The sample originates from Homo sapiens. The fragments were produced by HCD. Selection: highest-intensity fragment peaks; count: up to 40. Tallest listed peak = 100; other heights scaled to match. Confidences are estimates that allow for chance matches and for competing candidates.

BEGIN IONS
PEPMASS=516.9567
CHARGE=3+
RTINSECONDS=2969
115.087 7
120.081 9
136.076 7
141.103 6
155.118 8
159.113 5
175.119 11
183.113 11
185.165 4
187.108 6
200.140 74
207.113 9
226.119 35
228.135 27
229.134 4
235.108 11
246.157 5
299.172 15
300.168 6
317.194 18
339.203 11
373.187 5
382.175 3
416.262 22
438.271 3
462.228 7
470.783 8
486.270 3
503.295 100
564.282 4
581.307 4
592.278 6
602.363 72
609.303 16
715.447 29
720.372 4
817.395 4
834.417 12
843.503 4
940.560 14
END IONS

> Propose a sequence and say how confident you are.
NIAYFPQIVSVAAR
ID confidence: almost certain, 99%

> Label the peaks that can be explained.
ion	m/z
F immonium	120.081
Y immonium	136.076
internal-VS-CO	159.113
y1	175.119
internal-VS	187.108
a2	200.140
internal-AY-CO	207.113
internal-PQ	226.119
b2	228.135
internal-AY	235.108
y2	246.157
b3	299.172
y3-NH3	300.168
y3	317.194
internal-PQI	339.203
internal-FPQ	373.187
internal-AYF	382.175
y4	416.262
internal-PQIV	438.271
y9(2+)	470.783
y5-NH3	486.270
y5	503.295
a5	581.307
b5-NH3	592.278
y6	602.363
b5	609.303
y7	715.447
b7-NH3	817.395
b7	834.417
y8	843.503
y9	940.560

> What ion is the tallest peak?
Ion: y5. m/z: 503.295. Corresponds to the last 5 residues (SVAAR), charge 1+.

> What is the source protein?
Isochorismatase domain-containing protein 2 (ISOC2, Q96AB3), residues 30 to 43.

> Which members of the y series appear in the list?
y1, y2, y3, y4, y5, y6, y7, y8 and y9.

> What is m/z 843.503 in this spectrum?
Ion: y8. m/z: 843.503. Corresponds to the last 8 residues (QIVSVAAR), charge 1+.